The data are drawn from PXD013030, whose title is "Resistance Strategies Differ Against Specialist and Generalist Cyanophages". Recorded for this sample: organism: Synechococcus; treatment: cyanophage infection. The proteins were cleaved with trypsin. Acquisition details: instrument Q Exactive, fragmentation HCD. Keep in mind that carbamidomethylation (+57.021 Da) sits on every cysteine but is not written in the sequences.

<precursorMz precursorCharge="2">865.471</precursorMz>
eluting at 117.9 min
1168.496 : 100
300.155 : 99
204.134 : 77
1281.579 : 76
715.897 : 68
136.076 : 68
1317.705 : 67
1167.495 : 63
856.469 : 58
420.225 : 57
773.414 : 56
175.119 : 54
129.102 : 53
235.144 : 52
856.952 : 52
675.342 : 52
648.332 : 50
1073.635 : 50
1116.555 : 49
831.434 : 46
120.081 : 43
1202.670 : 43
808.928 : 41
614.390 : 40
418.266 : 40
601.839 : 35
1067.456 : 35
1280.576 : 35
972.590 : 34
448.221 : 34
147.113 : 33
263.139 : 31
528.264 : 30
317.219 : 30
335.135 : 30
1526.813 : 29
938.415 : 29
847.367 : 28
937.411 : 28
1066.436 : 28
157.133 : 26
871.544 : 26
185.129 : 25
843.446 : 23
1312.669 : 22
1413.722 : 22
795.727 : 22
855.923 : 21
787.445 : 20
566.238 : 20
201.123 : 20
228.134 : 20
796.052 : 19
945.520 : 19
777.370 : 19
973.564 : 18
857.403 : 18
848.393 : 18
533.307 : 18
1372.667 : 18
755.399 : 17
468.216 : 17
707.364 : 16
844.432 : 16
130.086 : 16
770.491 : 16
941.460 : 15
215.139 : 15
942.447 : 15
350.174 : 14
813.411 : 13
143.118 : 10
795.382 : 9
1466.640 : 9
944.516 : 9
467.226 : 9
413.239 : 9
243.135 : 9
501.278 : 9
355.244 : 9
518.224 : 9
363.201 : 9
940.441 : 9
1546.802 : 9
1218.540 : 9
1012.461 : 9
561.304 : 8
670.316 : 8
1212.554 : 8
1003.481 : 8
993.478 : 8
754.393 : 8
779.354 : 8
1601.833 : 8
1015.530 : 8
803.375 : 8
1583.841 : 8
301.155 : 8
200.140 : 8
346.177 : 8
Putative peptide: LADLDETTTRPVTLGK [0.99]
Chemical formula: C74H128N20O27 | Share of listed intensity explained: 47% | Observed mass: 1728.927 Da | Order not fixed by the main ion series: P11-V12
Explained peaks: y1 147.113; y2 204.134; y3 317.219; y4 418.266; y6 614.390; y7 770.491; y8 871.544; y9 972.590; y10 1073.635; y11 1202.670; y11++ 601.839; y12 1317.705; y13++ 715.897; y14++ 773.414; y15++ 808.928; b2 185.129; b3 300.155; b4 413.239; b5 528.264; b10 1116.555; b12 1312.669; b13 1413.722; b13++ 707.364; b14 1526.813; b15 1583.841; y1-H2O 129.102; y1-NH3 130.086; b9-H2O 942.447; b12-NH3++ 648.332; b14-NH3++ 755.399; a2 157.133; p-H2O++ 856.469; p-NH3++ 856.952; VT internal 201.123; TL internal 215.139